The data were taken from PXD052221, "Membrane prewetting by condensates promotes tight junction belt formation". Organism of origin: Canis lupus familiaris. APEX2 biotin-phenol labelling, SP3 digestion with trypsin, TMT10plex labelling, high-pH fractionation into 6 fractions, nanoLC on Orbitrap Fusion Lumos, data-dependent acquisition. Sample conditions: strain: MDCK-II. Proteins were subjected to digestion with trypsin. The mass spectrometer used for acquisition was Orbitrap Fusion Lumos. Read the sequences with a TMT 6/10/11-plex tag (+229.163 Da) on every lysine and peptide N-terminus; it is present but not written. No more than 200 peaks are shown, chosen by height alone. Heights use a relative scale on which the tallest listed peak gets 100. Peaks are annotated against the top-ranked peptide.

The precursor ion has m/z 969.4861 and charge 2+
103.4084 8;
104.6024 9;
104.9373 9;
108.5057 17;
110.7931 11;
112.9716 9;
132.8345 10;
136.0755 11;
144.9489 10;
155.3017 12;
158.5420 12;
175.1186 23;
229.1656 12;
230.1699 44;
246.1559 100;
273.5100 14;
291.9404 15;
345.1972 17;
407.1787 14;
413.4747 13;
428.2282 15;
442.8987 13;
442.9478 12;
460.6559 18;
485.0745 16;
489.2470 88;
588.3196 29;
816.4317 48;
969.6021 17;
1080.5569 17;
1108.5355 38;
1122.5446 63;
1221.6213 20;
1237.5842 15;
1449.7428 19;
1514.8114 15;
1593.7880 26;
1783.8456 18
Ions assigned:
  175.1186 y1 +R
  246.1559 y2 +A
  1122.5446 y9
  1593.7880 y14
  345.1972 b1 +D
  489.2470 b3 +GS
  588.3196 b4 +V
  816.4317 b6 +ID
  1108.5355 b8 +YE
  1221.6213 b9 +L
  1449.7428 b11 +ID
  136.0755 imm Y
  230.1699 whole tag
Top hit: DGSVIDYELIDQDAR (very high, 99%)
PTMs: only the fixed ones; Monoisotopic mass: 1936.9581 Da; Error: -0.2 ppm; Share of listed intensity explained: 62%; Bonds covered: 9 of 14; Neutral mass: 1936.958 Da; Peptide ends: one end was not made by the enzyme